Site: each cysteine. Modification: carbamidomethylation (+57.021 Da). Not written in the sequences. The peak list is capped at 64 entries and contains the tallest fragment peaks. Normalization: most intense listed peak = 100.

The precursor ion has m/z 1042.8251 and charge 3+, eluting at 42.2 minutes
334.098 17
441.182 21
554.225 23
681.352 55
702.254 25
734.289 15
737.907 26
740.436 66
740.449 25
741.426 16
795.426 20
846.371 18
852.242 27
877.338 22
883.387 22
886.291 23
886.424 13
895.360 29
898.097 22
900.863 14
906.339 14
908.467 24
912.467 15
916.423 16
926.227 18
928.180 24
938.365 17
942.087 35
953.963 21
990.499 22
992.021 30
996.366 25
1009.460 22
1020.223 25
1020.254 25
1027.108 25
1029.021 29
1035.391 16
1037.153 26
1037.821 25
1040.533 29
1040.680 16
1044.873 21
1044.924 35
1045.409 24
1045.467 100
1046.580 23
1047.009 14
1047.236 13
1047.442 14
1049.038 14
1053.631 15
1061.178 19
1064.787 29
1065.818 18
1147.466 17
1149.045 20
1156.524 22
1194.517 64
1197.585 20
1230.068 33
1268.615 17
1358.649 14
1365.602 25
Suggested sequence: FTSTCHFTYPASHDLHLAQGDPNQLLR
Estimated probability: 90%
PTMs: only the fixed ones | Monoisotopic mass: 3125.4778 Da | Matched intensity: 14% | Neutral mass: 3125.453 Da | Order taken from the database: F1-H6, T8-H13, H16-A18, Q19-D21, P22-R27
Labelled peaks: 441.182 (b7^2), 734.289 (b6), 737.907 (y13^2), 740.436 (y6), 795.426 (y14^2), 883.387 (b15^2), 1037.153 (precursor-NH3^3), 1040.533 (y9)

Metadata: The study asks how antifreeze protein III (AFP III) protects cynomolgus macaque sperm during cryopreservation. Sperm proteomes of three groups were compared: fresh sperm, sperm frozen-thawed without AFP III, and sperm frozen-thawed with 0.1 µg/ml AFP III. Conditions of this sample: organism: Macaca fascicularis; material: sperm. Digestion enzyme: trypsin. MS/MS acquired on timsTOF Pro.